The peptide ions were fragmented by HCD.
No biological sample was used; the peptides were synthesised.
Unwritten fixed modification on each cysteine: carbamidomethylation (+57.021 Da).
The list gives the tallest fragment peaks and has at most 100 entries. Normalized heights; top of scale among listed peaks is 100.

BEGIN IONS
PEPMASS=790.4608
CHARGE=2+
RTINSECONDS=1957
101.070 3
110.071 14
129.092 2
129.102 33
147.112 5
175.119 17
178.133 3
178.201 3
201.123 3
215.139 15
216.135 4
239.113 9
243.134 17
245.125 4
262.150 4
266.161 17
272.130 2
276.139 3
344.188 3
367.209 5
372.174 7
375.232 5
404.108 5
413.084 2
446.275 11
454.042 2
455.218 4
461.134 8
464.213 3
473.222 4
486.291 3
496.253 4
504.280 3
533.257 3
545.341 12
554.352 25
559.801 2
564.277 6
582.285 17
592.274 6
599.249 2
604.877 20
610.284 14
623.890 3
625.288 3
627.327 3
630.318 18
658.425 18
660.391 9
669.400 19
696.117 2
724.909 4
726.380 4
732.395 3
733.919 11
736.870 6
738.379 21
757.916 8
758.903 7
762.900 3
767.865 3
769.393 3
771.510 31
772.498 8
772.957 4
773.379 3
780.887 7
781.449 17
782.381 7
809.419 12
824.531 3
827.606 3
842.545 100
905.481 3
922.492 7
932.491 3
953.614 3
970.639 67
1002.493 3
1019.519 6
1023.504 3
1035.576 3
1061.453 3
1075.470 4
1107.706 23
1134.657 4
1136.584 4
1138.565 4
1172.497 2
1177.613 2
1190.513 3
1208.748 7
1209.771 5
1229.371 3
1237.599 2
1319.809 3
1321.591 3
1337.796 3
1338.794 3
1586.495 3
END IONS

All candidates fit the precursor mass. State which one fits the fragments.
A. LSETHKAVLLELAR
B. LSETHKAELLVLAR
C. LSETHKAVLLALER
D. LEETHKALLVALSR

D, LEETHKALLVALSR.

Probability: 99%
Peak labels: 110.071 = Imm-H; 175.119 = y1; 201.123 = int LS; 215.139 = a2; 239.113 = int TH; 243.134 = b2; 245.125 = y2-NH3; 262.150 = y2; 266.161 = int HK; 367.209 = int THK; 372.174 = b3; 375.232 = y3; 446.275 = y4; 455.218 = b4-H2O; 473.222 = b4; 496.253 = int ETHK; 545.341 = y5; 554.352 = y10^2; 582.285 = a5; 592.274 = b5-H2O; 604.877 = y11^2; 610.284 = b5; 658.425 = y6; 660.391 = y12-H2O^2; 669.400 = y12^2; 724.909 = y13-H2O^2; 733.919 = y13^2; 738.379 = b6; 771.510 = y7; 781.449 = p-H2O^2; 809.419 = b7; 824.531 = y8-H2O; 842.545 = y8; 905.481 = b8-NH3; 922.492 = b8; 953.614 = y9-NH3; 970.639 = y9; 1035.576 = b9; 1107.706 = y10; 1134.657 = b10; 1208.748 = y11; 1337.796 = y12; 1338.794 = y12 13C